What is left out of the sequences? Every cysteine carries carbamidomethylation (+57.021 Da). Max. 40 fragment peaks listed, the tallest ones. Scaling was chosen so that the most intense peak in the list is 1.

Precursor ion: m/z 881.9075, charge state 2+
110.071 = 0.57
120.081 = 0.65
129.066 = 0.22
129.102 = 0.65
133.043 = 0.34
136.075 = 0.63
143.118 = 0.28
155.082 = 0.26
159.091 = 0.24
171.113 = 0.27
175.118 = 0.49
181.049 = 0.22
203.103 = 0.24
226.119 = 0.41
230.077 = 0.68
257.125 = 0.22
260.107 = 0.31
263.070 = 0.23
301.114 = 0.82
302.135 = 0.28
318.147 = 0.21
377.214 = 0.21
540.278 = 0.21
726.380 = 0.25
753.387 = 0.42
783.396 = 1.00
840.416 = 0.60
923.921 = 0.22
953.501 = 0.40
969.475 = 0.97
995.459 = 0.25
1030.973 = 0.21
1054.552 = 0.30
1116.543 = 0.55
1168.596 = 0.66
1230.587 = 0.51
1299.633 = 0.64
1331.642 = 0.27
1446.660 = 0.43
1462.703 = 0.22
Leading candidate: DNAYMNTLSGGTSYLR
Certainty: 99%
Calculated mass: 1761.7992 Da; Measured neutral mass: 1761.800 Da; Peptide ends: one end was not made by the enzyme; Stretches of unproven order: D1-N2, G10-L15
Identified fragments: 301.114 = b3, 230.077 = b2, 1168.596 = y11, 1299.633 = y12, 136.075 = immonium Y, 840.416 = y8, 175.118 = y1, 753.387 = y7, 953.501 = y9, 1054.552 = y10, 1462.703 = y13

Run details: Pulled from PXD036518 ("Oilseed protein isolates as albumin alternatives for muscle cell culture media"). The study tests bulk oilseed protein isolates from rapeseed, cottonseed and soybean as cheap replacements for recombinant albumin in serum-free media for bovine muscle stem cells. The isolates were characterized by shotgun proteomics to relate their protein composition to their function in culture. Sample conditions: organism: Brassica napus; material: rapeseed protein isolate; extract: alkaline extraction, acid precipitation, soluble at pH 7.2, ultrafiltration 3 kDa. Peptides were produced with trypsin as the protease. Instrument used: Orbitrap Exploris 480. Fragmentation used: HCD.